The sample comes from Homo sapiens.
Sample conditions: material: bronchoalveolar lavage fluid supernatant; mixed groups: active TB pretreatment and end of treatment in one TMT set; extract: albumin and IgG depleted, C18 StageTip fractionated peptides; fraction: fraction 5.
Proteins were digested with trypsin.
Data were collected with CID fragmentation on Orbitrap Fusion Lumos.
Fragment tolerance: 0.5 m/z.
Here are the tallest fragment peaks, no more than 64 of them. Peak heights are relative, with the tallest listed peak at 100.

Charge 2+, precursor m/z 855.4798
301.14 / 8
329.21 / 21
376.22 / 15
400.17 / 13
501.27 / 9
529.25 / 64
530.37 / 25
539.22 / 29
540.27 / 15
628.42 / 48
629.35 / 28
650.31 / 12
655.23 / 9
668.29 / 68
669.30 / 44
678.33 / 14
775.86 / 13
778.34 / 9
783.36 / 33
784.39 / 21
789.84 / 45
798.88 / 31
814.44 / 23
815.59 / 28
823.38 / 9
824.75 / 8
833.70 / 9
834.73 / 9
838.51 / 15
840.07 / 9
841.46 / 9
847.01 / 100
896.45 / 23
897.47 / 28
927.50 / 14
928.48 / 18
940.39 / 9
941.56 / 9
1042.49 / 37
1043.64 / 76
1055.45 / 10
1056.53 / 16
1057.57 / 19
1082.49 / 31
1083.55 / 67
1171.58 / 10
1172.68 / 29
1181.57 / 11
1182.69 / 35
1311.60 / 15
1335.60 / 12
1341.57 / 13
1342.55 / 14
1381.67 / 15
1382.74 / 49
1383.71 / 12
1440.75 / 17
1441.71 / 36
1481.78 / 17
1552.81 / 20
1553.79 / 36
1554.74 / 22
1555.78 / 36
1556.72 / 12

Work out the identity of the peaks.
{"a1": 301.14, "b1": 329.21, "y1": 376.22, "b2": 400.17, "a3": 501.27, "b3": 529.25, "b3+i": 530.37, "y2": 539.22, "b4": 628.42, "y3-H2O": 650.31, "y3": 668.29, "y4": 783.36, "y4+i": 784.39, "b5": 814.44, "y5": 896.45, "b6": 927.50, "b7": 1042.49, "y6": 1082.49, "b8": 1171.58, "y7": 1181.57, "y9": 1381.67}

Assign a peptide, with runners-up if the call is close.
[TMT6plex]-VAEVWLDEYK[TMT6plex] 0.99

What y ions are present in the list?
y1, y2, y3, y4, y5, y6, y7 and y9.

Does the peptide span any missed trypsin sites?
No.

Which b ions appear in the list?
b1, b2, b3, b4, b5, b6, b7 and b8.

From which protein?
Polypeptide N-acetylgalactosaminyltransferase 5 (GALNT5, Q7Z7M9), residues 748 to 757.